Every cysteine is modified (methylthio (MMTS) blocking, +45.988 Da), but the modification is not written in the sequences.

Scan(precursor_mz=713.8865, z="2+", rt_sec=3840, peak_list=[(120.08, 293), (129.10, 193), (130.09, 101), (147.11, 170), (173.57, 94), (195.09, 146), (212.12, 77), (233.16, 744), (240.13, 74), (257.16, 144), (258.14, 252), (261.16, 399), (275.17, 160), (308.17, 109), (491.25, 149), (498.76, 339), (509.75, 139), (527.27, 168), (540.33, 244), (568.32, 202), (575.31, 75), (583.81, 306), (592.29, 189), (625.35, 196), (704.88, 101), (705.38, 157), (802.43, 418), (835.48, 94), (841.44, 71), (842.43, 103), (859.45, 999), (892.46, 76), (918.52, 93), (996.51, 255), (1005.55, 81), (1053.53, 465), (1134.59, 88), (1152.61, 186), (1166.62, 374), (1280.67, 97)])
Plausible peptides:
- FILEEINRHQK (90%)
Mods: none | Precursor mass error: -10.1 ppm | Bond coverage: 5 of 10 | Protein match: Cytochrome P450 2C70 (Cyp2c70, Q91W64) | Stretches of unproven order: F1-I2, E4-N7, R8-H9
Peak assignments: 120.08 imm(F); 129.10 y1-H2O; 130.09 y1-NH3; 147.11 y1; 233.16 a2; 257.16 y2-H2O; 258.14 y2-NH3; 261.16 b2; 275.17 y2; 527.27 y8++; 568.32 y4; 575.31 y9-NH3++; 583.81 y9++; 704.88 prec-H2O++; 705.38 prec-NH3++; 841.44 b7-H2O; 842.43 b7-NH3; 859.45 b7; 1053.53 y8; 1134.59 b9-H2O; 1152.61 b9; 1166.62 y9; 1280.67 b10

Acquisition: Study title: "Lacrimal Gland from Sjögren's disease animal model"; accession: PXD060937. Sample species: Mus musculus. Recorded for this sample: material: lacrimal gland; strain: BALB/c; health: healthy control; time: 38 weeks of age; extract: urea lysate, S-Trap tryptic digest. Proteolysis: trypsin. These are HCD spectra acquired on Orbitrap Fusion ETD.